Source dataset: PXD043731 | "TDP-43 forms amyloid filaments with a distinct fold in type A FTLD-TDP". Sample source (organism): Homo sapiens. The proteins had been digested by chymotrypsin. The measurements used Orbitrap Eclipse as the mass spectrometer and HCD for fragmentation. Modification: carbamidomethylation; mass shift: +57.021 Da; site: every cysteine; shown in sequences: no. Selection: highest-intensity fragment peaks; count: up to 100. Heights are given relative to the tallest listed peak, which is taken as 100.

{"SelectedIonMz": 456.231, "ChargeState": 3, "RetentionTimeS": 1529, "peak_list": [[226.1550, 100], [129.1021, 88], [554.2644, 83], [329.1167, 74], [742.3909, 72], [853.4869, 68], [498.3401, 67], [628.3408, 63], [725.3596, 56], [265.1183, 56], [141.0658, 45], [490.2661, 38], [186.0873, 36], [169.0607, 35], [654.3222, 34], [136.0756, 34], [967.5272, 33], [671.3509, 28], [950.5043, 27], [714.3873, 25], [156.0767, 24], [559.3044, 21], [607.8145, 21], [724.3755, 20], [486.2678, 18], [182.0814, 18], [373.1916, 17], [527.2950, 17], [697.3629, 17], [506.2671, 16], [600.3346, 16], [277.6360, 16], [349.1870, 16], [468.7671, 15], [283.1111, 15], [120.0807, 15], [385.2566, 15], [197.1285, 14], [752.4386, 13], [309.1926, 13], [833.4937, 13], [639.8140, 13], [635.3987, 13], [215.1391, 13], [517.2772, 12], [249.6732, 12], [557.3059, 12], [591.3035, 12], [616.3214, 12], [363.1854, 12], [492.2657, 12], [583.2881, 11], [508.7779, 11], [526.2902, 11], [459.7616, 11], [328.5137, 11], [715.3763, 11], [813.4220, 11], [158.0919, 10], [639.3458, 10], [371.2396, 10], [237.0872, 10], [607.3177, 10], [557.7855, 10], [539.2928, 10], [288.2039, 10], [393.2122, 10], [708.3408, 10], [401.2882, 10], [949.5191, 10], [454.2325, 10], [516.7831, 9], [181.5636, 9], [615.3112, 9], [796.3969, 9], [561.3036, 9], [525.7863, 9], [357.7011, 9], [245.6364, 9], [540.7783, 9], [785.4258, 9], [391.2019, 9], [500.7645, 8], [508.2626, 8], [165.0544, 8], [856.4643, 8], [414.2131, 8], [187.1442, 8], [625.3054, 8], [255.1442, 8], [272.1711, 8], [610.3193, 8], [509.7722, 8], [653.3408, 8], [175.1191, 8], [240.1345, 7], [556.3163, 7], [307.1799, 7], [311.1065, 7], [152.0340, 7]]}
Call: ANTLRDAAPKM[Oxidation]Y [99%]
Mods: oxidation on M11
Monoisotopic mass: 1365.6711 Da
Bonds covered: 8 of 11
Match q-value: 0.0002
Observed mass: 1365.671 Da
Residues the ladder does not order: A1-N2, L4-R5, P9-K10
Peak identities: 136.08 -> Imm-Y | 158.09 -> a2 | 169.06 -> b2-NH3 | 182.08 -> y1 | 186.09 -> b2 | 240.13 -> int. AAP | 245.64 -> y4-CH4SO++ | 265.12 -> y2-CH4SO | 277.64 -> y4++ | 311.11 -> y2-H2O | 329.12 -> y2 | 363.19 -> b7-NH3++ | 371.24 -> int. TLR | 373.19 -> int. PKM[Oxidation] | 393.21 -> y3-CH4SO | 414.21 -> int. RDAA | 486.27 -> int. TLRD | 490.27 -> y4-CH4SO | 508.78 -> y9-CH4SO++ | 539.29 -> b5-NH3 | 540.78 -> y9++ | 554.26 -> y4 | 556.32 -> b5 | 559.30 -> y10-CH4SO++ | 561.30 -> y5-CH4SO | 591.30 -> y10++ | 625.31 -> y5 | 639.81 -> y11-NH3++ | 653.34 -> b6-H2O | 654.32 -> b6-NH3 | 671.35 -> b6 | 714.39 -> a7 | 724.38 -> b7-H2O | 725.36 -> b7-NH3 | 742.39 -> b7 | 785.43 -> a8 | 796.40 -> b8-NH3 | 813.42 -> b8